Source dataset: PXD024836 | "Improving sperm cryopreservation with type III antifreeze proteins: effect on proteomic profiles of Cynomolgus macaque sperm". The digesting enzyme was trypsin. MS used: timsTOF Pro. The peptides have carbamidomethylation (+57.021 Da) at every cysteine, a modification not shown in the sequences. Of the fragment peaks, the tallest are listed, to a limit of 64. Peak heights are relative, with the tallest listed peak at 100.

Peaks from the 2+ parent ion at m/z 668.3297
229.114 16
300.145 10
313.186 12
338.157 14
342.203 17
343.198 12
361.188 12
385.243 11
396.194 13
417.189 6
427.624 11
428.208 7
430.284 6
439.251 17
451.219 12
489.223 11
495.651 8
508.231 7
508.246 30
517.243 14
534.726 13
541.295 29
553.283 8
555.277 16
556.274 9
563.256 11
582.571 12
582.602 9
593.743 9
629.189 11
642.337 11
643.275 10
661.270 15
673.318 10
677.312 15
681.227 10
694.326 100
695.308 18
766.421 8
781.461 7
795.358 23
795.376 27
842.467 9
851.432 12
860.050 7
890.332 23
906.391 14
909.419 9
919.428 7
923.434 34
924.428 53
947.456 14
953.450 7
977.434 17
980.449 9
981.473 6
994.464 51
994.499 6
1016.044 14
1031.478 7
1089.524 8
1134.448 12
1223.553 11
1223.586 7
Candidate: LDLAQTWGEFR
Match probability: 0.99
Mods: none | Molecular formula: C61H90N16O18 | Precursor error: -12.8 ppm | Explained intensity: 43% | Precursor neutral mass: 1334.645 Da | Peptide ends: one end was not made by the enzyme | Order not shown by the fragments: L1-D2, E9-R11
Annotated peaks:
| m/z | ion |
|---|---|
| 451.219 | y(3) |
| 508.246 | y(4) |
| 694.326 | y(5) |
| 795.376 | y(6) |
| 923.434 | y(7) |
| 994.464 | y(8) |
| 229.114 | b(2) |
| 342.203 | b(3) |
| 541.295 | b(5) |
| 642.337 | b(6) |
| 677.312 | y(5)-17 |
| 906.391 | y(7)-17 |
| 977.434 | y(8)-17 |
| 489.223 | y(8)-17^2 |
| 1089.524 | y(9)-18 |
| 313.186 | int LAQ |
| 428.208 | int DLAQ |